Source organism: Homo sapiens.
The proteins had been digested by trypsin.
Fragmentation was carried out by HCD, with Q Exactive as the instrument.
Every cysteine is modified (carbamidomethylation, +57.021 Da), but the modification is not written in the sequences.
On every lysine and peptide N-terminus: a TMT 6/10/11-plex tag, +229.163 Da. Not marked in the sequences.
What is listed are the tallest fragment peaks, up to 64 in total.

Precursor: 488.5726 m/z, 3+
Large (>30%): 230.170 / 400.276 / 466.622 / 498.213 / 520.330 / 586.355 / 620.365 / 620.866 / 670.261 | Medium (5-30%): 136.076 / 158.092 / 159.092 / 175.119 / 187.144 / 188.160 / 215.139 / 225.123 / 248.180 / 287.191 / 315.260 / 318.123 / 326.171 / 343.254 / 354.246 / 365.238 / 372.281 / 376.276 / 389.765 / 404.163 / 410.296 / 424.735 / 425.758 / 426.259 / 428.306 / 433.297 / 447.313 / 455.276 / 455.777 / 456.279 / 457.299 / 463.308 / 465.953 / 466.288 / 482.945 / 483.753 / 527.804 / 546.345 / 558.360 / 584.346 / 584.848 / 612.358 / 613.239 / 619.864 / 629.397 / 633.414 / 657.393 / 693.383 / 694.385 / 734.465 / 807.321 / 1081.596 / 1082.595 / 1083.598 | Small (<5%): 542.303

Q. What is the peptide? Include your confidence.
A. GIWAHGDYCR
Posterior probability: 99%

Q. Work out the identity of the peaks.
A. {"136.076": "imm Y", "158.092": "y1-NH3+", "159.092": "imm W", "175.119": "y1+", "230.170": "tag ion", "287.191": "b1+", "318.123": "y2-NH3+", "372.281": "a2+", "400.276": "b2+", "404.163": "y6++", "483.753": "b7++", "498.213": "y3+", "558.360": "a3+", "586.355": "b3+", "613.239": "y4+", "629.397": "a4+", "657.393": "b4+", "670.261": "y5+", "807.321": "y6+"}

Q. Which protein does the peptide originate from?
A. Acetoacetyl-CoA synthetase (AACS, Q86V21), residues 517 to 526.

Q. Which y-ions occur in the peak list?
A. y1, y3, y4, y5 and y6.

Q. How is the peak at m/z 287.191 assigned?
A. Ion: b1+. m/z: 287.191. Corresponds to the first residue (G), charge 1+.